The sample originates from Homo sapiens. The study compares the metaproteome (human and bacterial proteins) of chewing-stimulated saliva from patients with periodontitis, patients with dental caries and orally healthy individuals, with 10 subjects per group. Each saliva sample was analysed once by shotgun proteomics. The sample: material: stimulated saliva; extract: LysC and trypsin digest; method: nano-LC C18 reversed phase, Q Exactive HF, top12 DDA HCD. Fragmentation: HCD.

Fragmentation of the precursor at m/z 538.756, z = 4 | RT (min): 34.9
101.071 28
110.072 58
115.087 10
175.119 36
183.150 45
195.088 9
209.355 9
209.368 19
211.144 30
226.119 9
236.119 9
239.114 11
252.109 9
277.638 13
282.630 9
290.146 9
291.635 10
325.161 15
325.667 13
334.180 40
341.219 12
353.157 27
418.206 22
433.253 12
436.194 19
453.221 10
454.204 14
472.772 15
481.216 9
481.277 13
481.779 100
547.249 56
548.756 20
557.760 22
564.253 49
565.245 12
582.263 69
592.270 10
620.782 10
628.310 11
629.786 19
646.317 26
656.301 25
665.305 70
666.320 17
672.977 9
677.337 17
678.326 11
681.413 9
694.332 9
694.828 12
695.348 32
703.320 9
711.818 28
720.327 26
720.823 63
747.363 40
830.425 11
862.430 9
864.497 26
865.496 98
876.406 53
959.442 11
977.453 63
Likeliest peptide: TGGHTQIQAGSHTETVEQDR [0.99]
Chemical formula: C86H138N30O35
Calculated mass: 2150.9941 Da
Bonds covered: 15 of 19
Protein match: Cornulin (CRNN, Q9UBG3)
Species: Homo sapiens
Precursor neutral mass: 2150.995 Da
Order taken from the database: T1-H4, G10-S11
Fragment assignments: imm. Q at 101.071 | imm. H at 110.072 | y1 at 175.119 | internal GH at 195.088 | internal HT at 239.114 | internal GGH at 252.109 | b6-H2O^2 at 282.630 | y2 at 290.146 | b6^2 at 291.635 | a4 at 325.161 | b4 at 353.157 | y3 at 418.206 | b5-H2O at 436.194 | b5 at 454.204 | y4 at 547.249 | y9-H2O^2 at 548.756 | y9^2 at 557.760 | b6-H2O at 564.253 | b6 at 582.263 | y10-H2O^2 at 592.270 | y11-H2O^2 at 620.782 | y5-H2O at 628.310 | y11^2 at 629.786 | y5 at 646.317 | y12-H2O^2 at 656.301 | y12^2 at 665.305 | b7-H2O at 677.337 | b7-NH3 at 678.326 | b7 at 695.348 | b14^2 at 703.320 | y13-H2O^2 at 720.327 | y13-NH3^2 at 720.823 | y6 at 747.363 | y7 at 876.406 | y8-H2O at 959.442 | y8 at 977.453